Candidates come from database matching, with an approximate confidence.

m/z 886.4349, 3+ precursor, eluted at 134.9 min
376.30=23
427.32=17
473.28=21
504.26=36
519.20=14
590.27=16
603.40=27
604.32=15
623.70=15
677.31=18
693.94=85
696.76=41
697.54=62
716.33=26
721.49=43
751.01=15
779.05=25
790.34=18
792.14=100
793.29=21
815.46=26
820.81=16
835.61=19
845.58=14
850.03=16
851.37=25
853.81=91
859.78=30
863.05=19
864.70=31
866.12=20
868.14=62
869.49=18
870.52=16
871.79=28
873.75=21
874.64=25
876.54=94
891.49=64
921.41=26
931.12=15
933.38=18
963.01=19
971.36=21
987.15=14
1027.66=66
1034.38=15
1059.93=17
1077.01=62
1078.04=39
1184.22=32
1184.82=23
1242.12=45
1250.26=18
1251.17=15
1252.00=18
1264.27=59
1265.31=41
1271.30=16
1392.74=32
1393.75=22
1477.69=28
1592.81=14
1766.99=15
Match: [+229.1629]-C[+57.0215]EAMAVPPADFQWYK[+229.1629]DDR
Match probability: 99%
Lower-ranked matches: none
Modifications: a TMT 6/10/11-plex tag on the N-terminus, carbamidomethylation on C1 and a TMT 6/10/11-plex tag on K15; Formula: C113[13C]8H179N27[15N]2O34S2; Precursor mass error: +0.3 ppm; Intensity explained: 18%; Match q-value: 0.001; Source protein: IgLON family member 5 (IGLON5, A6NGN9); Residues: 238-255; Taxon: Homo sapiens; Precursor neutral mass: 2656.283 Da; Order taken from the database: C1-E2, P8-D10, F11-D16
Matched peaks:
y8 2+ 693.94
b6 891.49
b17 2+ 1242.12
b4 721.49
b16 2+ 1184.82
y11 2+ 835.61
y13 2+ 933.38
b3 590.27
y15 2+ 1034.38
y12 1766.99
b2 519.20

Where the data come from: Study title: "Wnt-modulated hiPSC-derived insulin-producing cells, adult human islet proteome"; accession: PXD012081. Biological source: Homo sapiens. Proteolysis was carried out with trypsin. Acquired on Orbitrap Fusion with CID. Fragment masses are of low resolution, good to about 0.5 m/z.